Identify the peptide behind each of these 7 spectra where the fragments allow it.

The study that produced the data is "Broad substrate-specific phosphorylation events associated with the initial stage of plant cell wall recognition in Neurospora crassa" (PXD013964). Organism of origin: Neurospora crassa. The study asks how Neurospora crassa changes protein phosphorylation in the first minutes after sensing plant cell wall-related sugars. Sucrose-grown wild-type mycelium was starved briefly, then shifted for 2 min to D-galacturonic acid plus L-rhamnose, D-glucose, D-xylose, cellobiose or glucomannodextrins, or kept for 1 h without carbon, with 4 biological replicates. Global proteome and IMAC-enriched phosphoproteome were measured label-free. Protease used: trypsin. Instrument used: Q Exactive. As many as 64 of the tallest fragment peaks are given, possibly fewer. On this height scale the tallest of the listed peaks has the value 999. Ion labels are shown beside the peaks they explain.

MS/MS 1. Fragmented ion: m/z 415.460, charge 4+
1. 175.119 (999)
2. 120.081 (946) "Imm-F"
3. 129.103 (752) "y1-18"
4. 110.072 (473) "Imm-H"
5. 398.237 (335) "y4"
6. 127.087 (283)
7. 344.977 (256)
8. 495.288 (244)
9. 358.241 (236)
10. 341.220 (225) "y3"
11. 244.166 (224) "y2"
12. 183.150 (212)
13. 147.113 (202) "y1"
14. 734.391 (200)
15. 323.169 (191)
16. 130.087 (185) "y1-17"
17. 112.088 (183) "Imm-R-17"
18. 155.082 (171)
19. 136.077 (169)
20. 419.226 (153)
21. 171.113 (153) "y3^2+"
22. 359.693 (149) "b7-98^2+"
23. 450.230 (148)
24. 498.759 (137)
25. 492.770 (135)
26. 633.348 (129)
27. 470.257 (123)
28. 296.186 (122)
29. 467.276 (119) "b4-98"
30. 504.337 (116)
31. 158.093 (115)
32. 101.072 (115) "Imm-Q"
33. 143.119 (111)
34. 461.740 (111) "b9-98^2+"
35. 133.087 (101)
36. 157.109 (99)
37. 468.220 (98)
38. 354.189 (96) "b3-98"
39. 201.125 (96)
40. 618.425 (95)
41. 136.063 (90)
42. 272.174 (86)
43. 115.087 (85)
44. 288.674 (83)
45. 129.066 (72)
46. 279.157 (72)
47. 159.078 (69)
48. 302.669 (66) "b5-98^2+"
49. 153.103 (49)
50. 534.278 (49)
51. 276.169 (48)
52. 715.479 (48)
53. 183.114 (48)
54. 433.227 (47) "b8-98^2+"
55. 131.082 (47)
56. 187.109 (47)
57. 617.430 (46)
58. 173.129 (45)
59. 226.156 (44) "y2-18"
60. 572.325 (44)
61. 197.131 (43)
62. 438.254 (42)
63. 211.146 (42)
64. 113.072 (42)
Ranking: {"RQS(ph)IHGGFGQLGPPK": "99%"}
Modifications: phosphorylation on S3; Calculated monoisotopic mass: 1657.8090 Da; Explained intensity: 43%; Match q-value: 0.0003; Residues the ladder does not order: R1-L11

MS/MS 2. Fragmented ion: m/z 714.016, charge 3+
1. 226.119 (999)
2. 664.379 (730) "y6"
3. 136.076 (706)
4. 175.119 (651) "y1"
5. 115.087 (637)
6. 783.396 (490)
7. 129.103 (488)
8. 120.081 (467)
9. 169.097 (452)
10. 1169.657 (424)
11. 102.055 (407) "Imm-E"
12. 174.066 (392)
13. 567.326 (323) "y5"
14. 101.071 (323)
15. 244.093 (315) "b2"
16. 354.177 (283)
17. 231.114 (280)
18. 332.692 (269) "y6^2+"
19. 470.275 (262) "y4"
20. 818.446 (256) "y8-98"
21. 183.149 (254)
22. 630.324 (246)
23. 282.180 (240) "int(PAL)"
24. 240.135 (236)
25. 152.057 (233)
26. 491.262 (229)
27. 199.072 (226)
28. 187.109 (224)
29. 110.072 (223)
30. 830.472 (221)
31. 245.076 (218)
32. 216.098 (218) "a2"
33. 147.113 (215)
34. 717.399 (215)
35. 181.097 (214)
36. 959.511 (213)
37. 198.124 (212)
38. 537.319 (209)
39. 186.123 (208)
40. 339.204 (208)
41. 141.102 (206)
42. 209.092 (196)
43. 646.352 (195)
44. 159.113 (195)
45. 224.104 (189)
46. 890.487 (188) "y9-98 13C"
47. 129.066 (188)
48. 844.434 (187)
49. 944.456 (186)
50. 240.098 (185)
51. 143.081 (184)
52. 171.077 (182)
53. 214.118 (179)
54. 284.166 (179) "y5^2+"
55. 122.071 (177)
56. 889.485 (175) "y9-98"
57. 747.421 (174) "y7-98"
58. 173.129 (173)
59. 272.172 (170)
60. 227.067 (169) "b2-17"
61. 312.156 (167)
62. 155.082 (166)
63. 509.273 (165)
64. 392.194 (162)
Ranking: {"NEADPALLESLAAT(ph)PPPPTR": "90%"}
Modifications: phosphorylation on T14; Calculated monoisotopic mass: 2139.0249 Da; Explained intensity: 25%; Residues the ladder does not order: N1-E2, A3-T14, P17-T19

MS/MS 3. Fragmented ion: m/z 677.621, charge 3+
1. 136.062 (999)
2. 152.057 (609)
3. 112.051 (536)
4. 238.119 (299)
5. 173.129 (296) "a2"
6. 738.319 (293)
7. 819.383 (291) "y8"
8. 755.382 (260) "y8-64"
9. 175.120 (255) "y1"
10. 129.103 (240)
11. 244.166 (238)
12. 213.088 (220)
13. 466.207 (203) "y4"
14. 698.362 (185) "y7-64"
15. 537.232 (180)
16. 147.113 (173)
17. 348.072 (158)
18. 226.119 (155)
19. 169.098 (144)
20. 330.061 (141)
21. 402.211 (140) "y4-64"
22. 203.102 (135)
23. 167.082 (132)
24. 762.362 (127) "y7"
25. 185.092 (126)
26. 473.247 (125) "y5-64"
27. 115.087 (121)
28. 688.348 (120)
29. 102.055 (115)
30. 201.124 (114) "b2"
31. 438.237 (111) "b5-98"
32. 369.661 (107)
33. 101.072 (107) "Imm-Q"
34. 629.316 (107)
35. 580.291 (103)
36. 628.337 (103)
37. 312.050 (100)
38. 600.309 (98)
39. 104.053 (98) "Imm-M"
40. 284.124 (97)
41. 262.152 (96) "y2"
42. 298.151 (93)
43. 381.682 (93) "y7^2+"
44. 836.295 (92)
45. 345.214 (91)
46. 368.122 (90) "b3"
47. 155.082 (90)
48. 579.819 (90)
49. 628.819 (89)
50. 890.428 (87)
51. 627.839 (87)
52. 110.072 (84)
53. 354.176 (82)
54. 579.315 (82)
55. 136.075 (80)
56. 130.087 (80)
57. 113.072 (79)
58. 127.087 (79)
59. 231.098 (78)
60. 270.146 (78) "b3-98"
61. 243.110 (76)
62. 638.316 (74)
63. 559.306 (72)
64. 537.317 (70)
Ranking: {"SIS(ph)PAVGMGGQM(ox)GPQAGM(ox)SR": "55%", "SIS(ph)PAVGM(ox)GGQMGPQAGM(ox)SR": "35%"}
Positional isomers that this scan does not fully resolve.

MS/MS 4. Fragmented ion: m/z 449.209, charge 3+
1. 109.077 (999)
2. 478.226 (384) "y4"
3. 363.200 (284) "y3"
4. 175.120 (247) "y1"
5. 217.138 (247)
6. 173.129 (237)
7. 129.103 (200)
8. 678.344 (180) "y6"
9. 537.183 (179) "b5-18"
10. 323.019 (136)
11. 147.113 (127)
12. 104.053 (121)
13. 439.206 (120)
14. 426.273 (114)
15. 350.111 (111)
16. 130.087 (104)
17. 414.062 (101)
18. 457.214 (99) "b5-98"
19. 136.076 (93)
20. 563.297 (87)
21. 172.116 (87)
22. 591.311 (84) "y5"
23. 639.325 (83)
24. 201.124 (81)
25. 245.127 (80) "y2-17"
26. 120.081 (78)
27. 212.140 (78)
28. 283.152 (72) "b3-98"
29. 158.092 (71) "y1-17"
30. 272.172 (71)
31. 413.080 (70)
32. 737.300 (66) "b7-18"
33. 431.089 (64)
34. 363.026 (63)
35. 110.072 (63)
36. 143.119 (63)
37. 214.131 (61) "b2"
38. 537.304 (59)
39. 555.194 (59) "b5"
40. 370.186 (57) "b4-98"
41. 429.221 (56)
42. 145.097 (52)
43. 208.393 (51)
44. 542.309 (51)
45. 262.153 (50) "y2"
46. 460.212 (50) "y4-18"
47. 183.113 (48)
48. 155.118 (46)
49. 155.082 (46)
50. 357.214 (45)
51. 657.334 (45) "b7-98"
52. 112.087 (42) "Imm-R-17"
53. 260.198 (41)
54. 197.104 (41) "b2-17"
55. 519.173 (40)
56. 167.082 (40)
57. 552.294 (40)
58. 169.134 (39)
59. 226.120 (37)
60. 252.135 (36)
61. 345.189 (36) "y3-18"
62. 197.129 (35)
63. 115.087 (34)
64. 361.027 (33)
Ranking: {"RGS(ph)SSLSIDTSR": "80%", "RGSS(ph)SLSIDTSR": "15%", "RGSSS(ph)LSIDTSR": "5%"}
Positional isomers that this scan does not fully resolve.

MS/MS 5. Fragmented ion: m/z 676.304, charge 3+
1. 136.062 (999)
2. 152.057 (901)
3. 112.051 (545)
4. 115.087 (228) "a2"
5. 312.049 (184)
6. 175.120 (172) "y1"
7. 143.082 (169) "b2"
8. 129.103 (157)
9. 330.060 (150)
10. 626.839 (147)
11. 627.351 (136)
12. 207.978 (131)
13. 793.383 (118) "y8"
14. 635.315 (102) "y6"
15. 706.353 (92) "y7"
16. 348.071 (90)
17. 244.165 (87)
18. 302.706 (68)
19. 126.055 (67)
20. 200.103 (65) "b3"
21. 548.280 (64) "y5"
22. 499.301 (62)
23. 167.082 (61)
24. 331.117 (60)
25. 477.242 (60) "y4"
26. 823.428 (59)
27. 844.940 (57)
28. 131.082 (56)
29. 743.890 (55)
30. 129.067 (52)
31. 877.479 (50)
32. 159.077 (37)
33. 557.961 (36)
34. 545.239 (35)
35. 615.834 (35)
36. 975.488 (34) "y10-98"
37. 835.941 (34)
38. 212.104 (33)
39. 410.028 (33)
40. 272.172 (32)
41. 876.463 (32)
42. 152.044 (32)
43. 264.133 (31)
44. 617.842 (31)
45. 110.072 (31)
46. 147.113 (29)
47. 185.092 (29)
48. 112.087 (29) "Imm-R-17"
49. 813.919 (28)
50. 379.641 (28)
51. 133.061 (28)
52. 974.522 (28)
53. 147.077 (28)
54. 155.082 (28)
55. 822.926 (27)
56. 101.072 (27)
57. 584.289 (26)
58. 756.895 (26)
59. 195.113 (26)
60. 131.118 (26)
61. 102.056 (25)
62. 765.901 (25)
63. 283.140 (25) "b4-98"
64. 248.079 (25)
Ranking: {"AAGT(ph)TSKRTS(ph)LSASASTNR": "30%", "AAGTT(ph)SKRTS(ph)LSASASTNR": "20%", "AAGTTS(ph)KRTS(ph)LSASASTNR": "20%", "AAGTTSKRT(ph)S(ph)LSASASTNR": "10%", "something unlisted": "20%"}
Positional isomers that this scan does not fully resolve.

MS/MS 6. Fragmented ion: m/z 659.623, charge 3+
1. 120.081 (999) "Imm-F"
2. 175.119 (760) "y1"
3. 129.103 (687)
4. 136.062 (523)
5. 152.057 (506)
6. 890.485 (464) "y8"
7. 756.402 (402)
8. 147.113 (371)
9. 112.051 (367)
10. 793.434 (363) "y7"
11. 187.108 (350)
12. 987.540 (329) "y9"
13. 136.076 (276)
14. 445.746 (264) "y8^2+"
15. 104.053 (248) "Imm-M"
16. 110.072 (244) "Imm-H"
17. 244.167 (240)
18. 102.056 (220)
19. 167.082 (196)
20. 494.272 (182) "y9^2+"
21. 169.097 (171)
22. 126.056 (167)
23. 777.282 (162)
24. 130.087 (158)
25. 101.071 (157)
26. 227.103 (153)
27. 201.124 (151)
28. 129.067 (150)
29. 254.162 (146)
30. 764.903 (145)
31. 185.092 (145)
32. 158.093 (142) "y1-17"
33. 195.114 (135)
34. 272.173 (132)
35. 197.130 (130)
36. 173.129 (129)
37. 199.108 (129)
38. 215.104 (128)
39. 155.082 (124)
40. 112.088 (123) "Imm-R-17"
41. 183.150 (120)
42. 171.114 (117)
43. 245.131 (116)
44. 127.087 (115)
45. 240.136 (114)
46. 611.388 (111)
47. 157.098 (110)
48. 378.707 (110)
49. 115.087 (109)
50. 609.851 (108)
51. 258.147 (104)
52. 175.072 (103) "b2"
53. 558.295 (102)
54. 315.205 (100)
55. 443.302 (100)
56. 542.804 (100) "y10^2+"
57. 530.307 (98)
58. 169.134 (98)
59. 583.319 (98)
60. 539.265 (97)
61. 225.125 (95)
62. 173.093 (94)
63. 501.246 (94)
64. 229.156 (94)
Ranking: {"SST(ph)M(ox)GADFPPPPSPHSLR": "65%", "S(ph)STM(ox)GADFPPPPSPHSLR": "15%", "SS(ph)TM(ox)GADFPPPPSPHSLR": "10%"}
Positional isomers that this scan does not fully resolve.

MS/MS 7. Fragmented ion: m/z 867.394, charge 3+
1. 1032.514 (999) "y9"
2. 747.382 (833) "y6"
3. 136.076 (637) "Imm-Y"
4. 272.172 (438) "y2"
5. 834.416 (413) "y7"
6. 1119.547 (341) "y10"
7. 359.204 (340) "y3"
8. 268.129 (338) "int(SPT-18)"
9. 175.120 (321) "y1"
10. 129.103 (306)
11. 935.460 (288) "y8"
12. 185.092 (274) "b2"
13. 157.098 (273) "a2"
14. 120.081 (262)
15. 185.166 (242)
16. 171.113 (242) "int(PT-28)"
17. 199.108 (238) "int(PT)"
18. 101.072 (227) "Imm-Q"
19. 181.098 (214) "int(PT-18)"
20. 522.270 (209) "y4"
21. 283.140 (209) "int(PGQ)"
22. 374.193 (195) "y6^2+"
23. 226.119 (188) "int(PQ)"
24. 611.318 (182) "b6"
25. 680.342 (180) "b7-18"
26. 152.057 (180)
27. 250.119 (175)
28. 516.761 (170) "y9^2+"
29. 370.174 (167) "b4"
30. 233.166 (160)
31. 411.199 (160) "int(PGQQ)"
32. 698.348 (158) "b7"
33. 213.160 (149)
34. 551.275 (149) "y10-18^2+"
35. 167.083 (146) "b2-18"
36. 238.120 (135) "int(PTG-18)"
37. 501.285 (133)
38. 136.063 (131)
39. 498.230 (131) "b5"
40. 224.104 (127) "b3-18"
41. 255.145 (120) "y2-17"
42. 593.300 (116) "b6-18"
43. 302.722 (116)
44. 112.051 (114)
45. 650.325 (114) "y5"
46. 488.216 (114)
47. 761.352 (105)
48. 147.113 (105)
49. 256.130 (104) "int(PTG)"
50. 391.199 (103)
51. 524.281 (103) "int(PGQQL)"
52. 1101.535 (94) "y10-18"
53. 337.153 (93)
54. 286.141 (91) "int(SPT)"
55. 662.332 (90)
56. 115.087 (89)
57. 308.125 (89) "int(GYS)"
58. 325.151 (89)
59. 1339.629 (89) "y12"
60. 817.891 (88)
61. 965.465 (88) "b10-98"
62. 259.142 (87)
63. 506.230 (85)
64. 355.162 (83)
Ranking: {"SPGQQLSPTS(ph)PTGYSPTSPQYSPR": "70%", "SPGQQLSPT(ph)SPTGYSPTSPQYSPR": "15%", "SPGQQLSPTSPT(ph)GYSPTSPQYSPR": "5%", "SPGQQLS(ph)PTSPTGYSPTSPQYSPR": "5%"}
Positional isomers that this scan does not fully resolve.